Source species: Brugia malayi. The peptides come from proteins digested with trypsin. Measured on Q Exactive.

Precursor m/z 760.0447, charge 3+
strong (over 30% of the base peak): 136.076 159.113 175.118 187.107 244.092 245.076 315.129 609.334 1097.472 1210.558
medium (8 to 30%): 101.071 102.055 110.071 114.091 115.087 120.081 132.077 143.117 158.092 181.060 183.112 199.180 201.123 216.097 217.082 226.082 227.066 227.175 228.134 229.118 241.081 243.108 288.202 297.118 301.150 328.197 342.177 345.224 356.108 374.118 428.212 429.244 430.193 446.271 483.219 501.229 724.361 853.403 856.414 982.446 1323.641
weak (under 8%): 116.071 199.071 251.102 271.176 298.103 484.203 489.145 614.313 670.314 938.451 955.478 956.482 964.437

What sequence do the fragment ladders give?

The precursor has m/z 760.0447 and charge 3+, which gives a neutral mass of 2277.112 Da.

Reading from the C-terminal end, the y series starts at water plus a proton (19.018):
y1 175.118: +156.100 = R
y2 288.202: +113.084 = L/I
y3 345.224: +57.022 = G
y4 446.271: +101.047 = T
y5 609.334: +163.063 = Y
y6 724.361: +115.027 = D
y7 853.403: +129.042 = E
y8 982.446: +129.043 = E
y9 1097.472: +115.026 = D
y10 1210.558: +113.086 = L/I
y11 1323.641: +113.083 = L/I
Gap from the last y ion to MH+: 954.48 = a gap that this step does not resolve

The b series is read from the N-terminus and starts from a proton (1.007):
b2 187.107: +186.100 = possibly S + V
b3 301.150: +114.043 = N
b4 430.193: +129.043 = E
b5 501.229: +71.036 = A
b6 614.313: +113.084 = L/I
b8 856.414: +242.101 = possibly N + Q
b9 955.478: +99.064 = V

That gives [186.100]NEAL[242.101]VLLDEEDYTGLR; these steps do not settle the rest. Leu and Ile weigh the same, so both are written L.

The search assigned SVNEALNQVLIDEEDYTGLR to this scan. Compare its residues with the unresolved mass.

186.100 = SV (calculated 186.100)
242.101 = NQ (calculated 242.102)
Whole peptide: calculated 2277.112 Da, measured 2277.112.

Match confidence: near certain, 99%
Assigned peaks:
101.071: imm Q
102.055: imm E
136.076: imm Y
158.092: y1-NH3
159.113: a2
175.118: y1
187.107: b2
199.180: int(LI-CO)
201.123: int(ID-CO)
216.097: int(NE-CO)
217.082: int(DE-CO)
226.082: int(NE-H2O)
227.066: int(DE-H2O)
227.175: int(LI)
228.134: int(LN)
229.118: int(ID)
243.108: int(NQ)
244.092: int(NE)
245.076: int(DE)
271.176: y2-NH3
288.202: y2
297.118: int(NEA-H2O)
301.150: b3
315.129: int(NEA)
328.197: y3-NH3
342.177: int(NQV)
345.224: y3
356.108: int(DEE-H2O)
374.118: int(DEE)
428.212: int(NEAL)
429.244: y4-NH3
430.193: b4
446.271: y4
483.219: b5-H2O
484.203: b5-NH3
489.145: int(DEED)
501.229: b5
609.334: y5
614.313: b6
724.361: y6
853.403: y7
856.414: b8
938.451: b9-NH3
955.478: b9
956.482: b9 13C
964.437: y8-H2O
982.446: y8
1097.472: y9
1210.558: y10
1323.641: y11